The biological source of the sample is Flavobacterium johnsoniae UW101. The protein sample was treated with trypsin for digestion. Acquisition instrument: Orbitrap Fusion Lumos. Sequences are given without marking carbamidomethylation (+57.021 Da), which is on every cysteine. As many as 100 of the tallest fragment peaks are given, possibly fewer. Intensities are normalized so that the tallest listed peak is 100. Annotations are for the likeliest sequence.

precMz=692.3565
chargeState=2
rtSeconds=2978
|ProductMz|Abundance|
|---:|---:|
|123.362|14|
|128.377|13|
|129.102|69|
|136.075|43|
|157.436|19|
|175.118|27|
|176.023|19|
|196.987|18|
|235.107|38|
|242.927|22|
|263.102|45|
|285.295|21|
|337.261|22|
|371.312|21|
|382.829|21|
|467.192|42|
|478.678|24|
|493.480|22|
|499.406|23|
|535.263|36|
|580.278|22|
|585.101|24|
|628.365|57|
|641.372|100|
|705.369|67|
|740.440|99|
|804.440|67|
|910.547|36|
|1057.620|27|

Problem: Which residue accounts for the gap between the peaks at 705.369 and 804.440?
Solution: The residue matching the gap of 99.071 is valine (V), residue mass 99.068.

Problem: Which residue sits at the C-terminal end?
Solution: R = arginine.

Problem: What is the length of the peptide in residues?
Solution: Number of residues: 13.

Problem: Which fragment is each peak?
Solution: 175.118 y1, 535.263 y5, 705.369 y7, 804.440 y8, 263.102 b2, 467.192 b4, 580.278 b5, 641.372 y7-CH4SO, 740.440 y8-CH4SO, 910.547 y10-CH4SO, 1057.620 y11-CH4SO, 235.107 a2

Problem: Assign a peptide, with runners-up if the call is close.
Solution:
#1 FDFGIVGLGVM(+15.99)GR: 99%

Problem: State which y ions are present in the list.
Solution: y1, y5, y7 and y8.

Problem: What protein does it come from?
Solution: 6-phosphogluconate dehydrogenase, decarboxylating (Fjoh_4799, A5FAH3), residues 4 to 16.

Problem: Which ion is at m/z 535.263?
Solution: Ion y5 is the peak at m/z 535.263: the last 5 residues (GVMGR), charge 1+.